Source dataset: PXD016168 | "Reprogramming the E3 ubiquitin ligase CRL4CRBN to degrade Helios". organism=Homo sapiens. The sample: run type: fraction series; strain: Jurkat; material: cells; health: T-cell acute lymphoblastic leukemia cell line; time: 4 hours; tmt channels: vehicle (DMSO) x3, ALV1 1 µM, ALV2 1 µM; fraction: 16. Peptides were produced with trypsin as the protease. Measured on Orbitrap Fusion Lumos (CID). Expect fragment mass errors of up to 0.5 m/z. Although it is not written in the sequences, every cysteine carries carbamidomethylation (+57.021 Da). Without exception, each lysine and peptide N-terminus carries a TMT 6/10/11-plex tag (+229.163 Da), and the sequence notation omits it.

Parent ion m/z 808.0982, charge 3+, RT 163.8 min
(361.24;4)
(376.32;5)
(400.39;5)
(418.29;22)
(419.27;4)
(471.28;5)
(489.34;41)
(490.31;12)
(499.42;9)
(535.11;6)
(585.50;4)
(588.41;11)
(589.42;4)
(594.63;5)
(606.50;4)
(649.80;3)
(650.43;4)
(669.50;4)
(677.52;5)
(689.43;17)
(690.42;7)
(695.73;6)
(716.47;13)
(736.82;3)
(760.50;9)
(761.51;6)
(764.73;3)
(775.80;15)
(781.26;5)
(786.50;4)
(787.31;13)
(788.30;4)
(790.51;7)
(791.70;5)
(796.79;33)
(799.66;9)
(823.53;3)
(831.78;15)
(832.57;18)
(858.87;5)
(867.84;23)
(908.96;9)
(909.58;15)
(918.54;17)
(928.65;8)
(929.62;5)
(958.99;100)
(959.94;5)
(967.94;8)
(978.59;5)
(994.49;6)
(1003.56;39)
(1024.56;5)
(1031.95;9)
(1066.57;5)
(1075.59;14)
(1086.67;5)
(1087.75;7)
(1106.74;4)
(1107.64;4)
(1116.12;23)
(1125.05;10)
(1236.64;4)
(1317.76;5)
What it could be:
1. GLVSTLQSATEQM(ox)AATVAGSVR - 0.99
Mods: oxidation on M13
Molecular formula: C98[13C]4H177N28[15N]O36S
Mass error: -0.4 ppm
Share of listed intensity explained: 52%
Bonds covered: 13 of 21
From protein: Enhancer of mRNA-decapping protein 4 (EDC4, Q6P2E9)
Measured neutral mass: 2421.273 Da
Order not fixed by the main ion series: G1-V3, S4-Q7, S8-A9, T10-E11, S20-V21
Assignments:
- y3, 361.24
- y4, 418.29
- y4 M+1, 419.27
- y5, 489.34
- y5 M+1, 490.31
- b3, 499.42
- y6, 588.41
- y6 M+1, 589.42
- b5-H2O, 669.50
- y7, 689.43
- y7 M+1, 690.42
- y8, 760.50
- b13++, 796.79
- b15++, 867.84
- b16-H2O++, 908.96
- b7, 928.65
- b7 M+1, 929.62
- b17-H2O++, 958.99
- y10, 978.59
- b19++, 1031.95
- b9, 1086.67
- y11, 1106.74
- y11 M+1, 1107.64
- b21++, 1125.05